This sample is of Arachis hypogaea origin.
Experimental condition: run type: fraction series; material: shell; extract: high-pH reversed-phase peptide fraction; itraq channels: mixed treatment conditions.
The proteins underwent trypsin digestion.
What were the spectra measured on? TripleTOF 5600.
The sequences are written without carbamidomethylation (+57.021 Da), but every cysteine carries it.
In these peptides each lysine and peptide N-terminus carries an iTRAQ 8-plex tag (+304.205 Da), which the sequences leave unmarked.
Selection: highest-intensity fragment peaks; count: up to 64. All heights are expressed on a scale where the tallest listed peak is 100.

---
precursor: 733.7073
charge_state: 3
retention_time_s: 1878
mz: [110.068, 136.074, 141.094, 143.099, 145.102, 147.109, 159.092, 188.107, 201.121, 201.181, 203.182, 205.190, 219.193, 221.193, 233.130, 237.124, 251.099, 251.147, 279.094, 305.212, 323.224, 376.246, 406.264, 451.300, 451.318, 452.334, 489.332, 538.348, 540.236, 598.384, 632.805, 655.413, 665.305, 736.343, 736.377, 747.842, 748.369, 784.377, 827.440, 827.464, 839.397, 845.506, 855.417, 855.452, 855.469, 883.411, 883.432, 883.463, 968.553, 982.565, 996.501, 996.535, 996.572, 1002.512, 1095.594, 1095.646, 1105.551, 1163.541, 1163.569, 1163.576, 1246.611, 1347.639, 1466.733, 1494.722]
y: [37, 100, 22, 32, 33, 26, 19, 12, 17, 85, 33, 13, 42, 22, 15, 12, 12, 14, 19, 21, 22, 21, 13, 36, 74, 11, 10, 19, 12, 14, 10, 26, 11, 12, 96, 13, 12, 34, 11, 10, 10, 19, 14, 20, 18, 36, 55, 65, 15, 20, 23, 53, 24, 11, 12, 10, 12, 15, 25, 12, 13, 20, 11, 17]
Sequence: TNTDFLVYNGDGFK
Confidence: very strong, 99%
Formula: C86[13C]14H151N23[15N]2O30; Monoisotopic mass: 2198.1469 Da
Fragment assignments: 451.318 -> y1 +K, 598.384 -> y2 +F, 655.413 -> y3 +G, 827.464 -> y5 +GD, 406.264 -> b1 +T, 736.377 -> b4 +NTD, 883.432 -> b5 +F, 996.535 -> b6 +L, 1095.594 -> b7 +V, 855.452 -> a5, 136.074 -> imm Y, 305.212 -> whole tag